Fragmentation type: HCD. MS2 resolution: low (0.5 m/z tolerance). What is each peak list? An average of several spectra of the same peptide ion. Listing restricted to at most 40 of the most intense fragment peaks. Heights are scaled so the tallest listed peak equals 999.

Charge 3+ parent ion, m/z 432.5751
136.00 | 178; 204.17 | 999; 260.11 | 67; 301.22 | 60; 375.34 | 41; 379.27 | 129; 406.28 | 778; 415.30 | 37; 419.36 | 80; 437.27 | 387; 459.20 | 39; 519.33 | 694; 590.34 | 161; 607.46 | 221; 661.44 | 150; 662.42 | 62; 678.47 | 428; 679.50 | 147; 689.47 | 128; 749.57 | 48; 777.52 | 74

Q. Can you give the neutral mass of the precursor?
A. The value is 1294.703 Da, the product of (m/z − 1.00728) and 3.

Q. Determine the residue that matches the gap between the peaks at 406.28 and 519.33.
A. For a gap of 113.05, the match is leucine or isoleucine (L/I), with residue mass 113.08.

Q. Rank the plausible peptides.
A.
1. WLHAVAVLSDGK (firm)

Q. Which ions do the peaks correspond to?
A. [(204.17, "y(2)"), (406.28, "y(4)"), (519.33, "y(5)"), (260.11, "y(5)^2"), (689.47, "y(7)"), (437.27, "b(3)"), (607.46, "b(5)"), (678.47, "b(6)"), (777.52, "b(7)"), (419.36, "b(3)-H2O"), (590.34, "b(5)-NH3"), (679.50, "b(6) 13C")]

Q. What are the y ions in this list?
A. y2, y4, y5 and y7.

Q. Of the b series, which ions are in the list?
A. b3, b5, b6 and b7.